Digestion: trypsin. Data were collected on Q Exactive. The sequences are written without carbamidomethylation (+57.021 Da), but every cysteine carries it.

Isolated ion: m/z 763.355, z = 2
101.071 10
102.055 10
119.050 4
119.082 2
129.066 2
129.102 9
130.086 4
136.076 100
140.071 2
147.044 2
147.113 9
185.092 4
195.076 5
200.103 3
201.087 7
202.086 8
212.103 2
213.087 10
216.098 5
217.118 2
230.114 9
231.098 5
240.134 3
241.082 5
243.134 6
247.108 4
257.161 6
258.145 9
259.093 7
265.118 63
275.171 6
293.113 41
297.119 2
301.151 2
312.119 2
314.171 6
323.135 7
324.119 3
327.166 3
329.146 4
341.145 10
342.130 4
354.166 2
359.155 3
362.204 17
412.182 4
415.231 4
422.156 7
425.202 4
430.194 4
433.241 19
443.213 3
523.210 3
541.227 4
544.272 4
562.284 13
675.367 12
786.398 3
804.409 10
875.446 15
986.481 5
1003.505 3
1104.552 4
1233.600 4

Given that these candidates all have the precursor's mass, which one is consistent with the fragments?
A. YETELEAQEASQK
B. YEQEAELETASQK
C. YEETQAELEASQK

Best fit: C
Matched b and y ions: 9 for A, 6 for B and 13 for C.

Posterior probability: 99%
Peak identities: 147.113 y_1; 275.171 y_2; 362.204 y_3; 433.241 y_4; 562.284 y_5; 675.367 y_6; 804.409 y_7; 875.446 y_8; 1003.505 y_9; 1104.552 y_10; 1233.600 y_11; 293.113 b_2; 422.156 b_3; 129.102 y_1-H2O; 130.086 y_1-NH3; 257.161 y_2-H2O; 258.145 y_2-NH3; 415.231 y_4-H2O; 544.272 y_5-H2O; 786.398 y_7-H2O; 986.481 y_9-NH3; 265.118 a_2; 200.103 internal QA; 201.087 internal AE; 212.103 internal TQ-H2O; 213.087 internal ET-H2O; 216.098 internal SQ; 230.114 internal TQ; 231.098 internal ET; 241.082 internal EE-H2O; 243.134 internal EL; 259.093 internal EE; 301.151 internal TQA; 314.171 internal AEL; 329.146 internal QAE; 341.145 internal ETQ-H2O; 359.155 internal ETQ; 430.194 internal ETQA; 443.213 internal AELE; 101.071 imm. Q; 102.055 imm. E; 136.076 imm. Y